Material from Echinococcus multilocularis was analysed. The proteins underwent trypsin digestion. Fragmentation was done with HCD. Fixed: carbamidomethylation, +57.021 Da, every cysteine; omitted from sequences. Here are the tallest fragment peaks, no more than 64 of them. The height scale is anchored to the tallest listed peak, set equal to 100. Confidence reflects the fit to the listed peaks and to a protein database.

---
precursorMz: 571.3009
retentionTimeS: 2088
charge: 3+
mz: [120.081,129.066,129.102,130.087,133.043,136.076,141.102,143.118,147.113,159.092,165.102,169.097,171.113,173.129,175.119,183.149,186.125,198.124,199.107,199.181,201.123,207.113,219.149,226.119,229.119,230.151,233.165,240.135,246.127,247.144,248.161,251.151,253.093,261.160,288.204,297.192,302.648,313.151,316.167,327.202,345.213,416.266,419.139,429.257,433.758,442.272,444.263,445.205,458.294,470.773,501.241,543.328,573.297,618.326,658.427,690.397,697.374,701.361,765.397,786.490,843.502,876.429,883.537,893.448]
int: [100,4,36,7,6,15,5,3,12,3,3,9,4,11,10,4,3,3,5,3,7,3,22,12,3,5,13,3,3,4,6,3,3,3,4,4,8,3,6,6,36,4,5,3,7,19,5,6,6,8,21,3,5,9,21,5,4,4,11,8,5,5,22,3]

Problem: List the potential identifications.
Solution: FVKPAFEQFCLPTK, near certain

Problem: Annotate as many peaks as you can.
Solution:
m/z 120.081: Imm-F
m/z 129.102: y(1)-H2O
m/z 130.087: y(1)-NH3
m/z 133.043: Imm-C(cam)
m/z 141.102: internal PA-CO
m/z 147.113: y(1)
m/z 169.097: internal PA
m/z 171.113: internal PT-CO
m/z 199.107: internal PT
m/z 219.149: a(2)
m/z 230.151: y(2)-H2O
m/z 247.144: b(2)
m/z 248.161: y(2)
m/z 297.192: internal KPA
m/z 316.167: internal PAF
m/z 327.202: y(3)-H2O
m/z 345.213: y(3)
m/z 444.263: internal KPAF
m/z 445.205: internal PAFE
m/z 458.294: y(4)
m/z 543.328: b(5)
m/z 618.326: y(5)
m/z 690.397: b(6)
m/z 765.397: y(6)
m/z 876.429: y(7)-NH3
m/z 893.448: y(7)

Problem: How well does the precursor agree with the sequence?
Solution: Taking 571.3007 as the calculated m/z, the error equals +0.3 ppm.

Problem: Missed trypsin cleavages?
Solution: No, none.

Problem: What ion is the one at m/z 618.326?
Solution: The peak at m/z 618.326 comes from y(5), that is, the last 5 residues (CLPTK), charge 1+.

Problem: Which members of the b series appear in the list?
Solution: b2, b5 and b6.